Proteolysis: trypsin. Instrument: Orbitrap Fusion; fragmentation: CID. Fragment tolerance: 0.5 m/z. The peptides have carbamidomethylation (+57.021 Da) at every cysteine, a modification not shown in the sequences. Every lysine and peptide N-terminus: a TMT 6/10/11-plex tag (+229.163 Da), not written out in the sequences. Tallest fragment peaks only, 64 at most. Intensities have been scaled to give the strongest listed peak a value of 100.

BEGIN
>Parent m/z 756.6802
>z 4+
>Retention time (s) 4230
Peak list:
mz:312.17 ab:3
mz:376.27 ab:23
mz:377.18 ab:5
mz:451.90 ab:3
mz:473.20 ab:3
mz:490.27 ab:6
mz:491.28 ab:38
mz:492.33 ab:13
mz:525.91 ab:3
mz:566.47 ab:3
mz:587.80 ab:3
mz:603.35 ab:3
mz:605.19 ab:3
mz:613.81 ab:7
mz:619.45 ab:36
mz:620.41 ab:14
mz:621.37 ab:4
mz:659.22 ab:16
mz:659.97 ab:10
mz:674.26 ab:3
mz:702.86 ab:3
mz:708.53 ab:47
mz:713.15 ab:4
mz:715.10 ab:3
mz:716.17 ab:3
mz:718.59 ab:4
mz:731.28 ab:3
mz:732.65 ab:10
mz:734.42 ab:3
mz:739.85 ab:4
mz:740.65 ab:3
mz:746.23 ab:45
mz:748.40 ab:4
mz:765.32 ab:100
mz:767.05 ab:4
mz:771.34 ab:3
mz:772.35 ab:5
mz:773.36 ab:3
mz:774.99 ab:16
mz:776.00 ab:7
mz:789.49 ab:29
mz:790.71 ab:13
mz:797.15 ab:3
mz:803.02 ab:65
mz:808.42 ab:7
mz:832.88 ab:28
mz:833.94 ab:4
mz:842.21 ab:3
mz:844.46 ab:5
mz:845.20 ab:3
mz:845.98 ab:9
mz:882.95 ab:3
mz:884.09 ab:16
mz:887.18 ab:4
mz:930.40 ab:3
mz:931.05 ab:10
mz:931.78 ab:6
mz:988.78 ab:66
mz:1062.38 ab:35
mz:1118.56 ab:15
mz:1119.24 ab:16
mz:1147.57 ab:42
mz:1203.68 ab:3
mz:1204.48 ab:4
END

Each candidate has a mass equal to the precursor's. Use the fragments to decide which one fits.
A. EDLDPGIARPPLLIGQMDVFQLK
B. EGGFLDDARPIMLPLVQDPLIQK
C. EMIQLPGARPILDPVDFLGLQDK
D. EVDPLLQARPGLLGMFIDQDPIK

C. Number of matched b and y ions: 6 for A, 5 for B, 19 for C and 5 for D.

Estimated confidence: 99%
Labelled peaks: {"y19³⁺": 765.32, "y19²⁺": 1147.57, "y2": 491.28, "y3": 619.45, "y5": 789.49, "b13²⁺": 832.88, "y1": 376.27, "b12²⁺": 774.99, "b18²⁺": 1118.56, "y3 M+1": 620.41, "y2 M+1": 492.33, "y4": 732.65, "b2": 490.27, "y1 M+1": 377.18, "b5": 844.46, "b11²⁺": 718.59, "b3": 603.35, "y6²⁺": 451.90}